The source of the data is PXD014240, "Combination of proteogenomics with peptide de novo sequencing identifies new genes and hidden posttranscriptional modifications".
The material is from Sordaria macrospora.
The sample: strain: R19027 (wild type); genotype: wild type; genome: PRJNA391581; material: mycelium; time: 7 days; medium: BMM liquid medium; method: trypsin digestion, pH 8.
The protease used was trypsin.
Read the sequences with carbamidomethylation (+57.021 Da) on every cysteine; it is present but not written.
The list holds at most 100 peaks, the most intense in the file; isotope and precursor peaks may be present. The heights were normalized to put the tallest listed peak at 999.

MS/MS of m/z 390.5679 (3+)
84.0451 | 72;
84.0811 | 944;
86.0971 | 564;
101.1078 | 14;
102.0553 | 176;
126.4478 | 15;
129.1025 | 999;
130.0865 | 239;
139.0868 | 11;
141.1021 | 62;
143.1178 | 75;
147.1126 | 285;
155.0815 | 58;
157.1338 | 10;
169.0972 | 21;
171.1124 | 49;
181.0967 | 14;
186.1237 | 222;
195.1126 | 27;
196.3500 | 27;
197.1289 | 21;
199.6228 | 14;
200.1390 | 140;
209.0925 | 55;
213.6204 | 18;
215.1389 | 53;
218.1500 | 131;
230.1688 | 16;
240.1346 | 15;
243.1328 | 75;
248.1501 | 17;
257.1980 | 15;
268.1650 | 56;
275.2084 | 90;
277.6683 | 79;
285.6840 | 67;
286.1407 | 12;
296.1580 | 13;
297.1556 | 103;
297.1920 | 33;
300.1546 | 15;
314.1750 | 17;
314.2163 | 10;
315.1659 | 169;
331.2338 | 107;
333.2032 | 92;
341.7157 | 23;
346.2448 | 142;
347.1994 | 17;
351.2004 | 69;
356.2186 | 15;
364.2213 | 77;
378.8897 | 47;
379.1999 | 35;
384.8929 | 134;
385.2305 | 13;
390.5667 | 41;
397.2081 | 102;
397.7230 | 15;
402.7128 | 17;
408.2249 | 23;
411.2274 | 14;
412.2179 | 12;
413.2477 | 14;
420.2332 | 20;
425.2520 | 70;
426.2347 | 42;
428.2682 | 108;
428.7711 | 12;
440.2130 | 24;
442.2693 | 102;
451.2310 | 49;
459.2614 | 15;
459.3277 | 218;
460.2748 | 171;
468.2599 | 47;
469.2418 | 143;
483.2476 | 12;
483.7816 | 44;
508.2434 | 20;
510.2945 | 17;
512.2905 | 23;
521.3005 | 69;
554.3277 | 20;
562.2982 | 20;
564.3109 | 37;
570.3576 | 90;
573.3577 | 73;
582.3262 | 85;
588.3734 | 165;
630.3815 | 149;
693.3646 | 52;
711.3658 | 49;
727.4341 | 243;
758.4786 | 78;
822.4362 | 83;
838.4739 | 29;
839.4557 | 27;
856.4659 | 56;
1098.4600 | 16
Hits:
1. GKEPGLELAKK (50%)
2. KGKEPGLELAK (35%)
Fragment assignments (first sequence):
- 129.10: y1-H2O
- 84.08: imm. K-NH3
- 86.10: imm. L/I
- 147.11: y1
- 130.09: y1-NH3
- 186.12: b2
- 459.33: y4
- 102.06: imm. E
- 315.17: b3
- 588.37: y5
- 469.24: b5
- 346.24: y3
- 384.89: precursor-NH3 3+
- 428.27: y8 2+
- 297.16: b3-H2O
- 442.27: internal ELAK
- 397.21: internal EPGL
- 275.21: y2
- 570.36: y5-H2O
- 582.33: b6
- 758.48: y7
- 84.05: imm. E-H2O
- 285.68: y5-H2O 2+
- 268.17: internal PGL
- 693.36: b7-H2O
- 711.37: b7
- 451.23: b5-H2O
- 483.78: y9-H2O 2+
- 390.57: precursor 3+
- 564.31: b6-H2O
- 512.29: b10 2+
- 169.10: b2-NH3
- 554.33: a6
- 510.29: internal PGLEL
- 230.17: y4 2+
- 356.22: internal LEL
- 257.20: y2-H2O
- 300.15: internal GLE
- 101.11: imm. K
- 385.23: precursor-NH3 3+ isotope
- 412.22: b4
- 428.77: y8 2+ isotope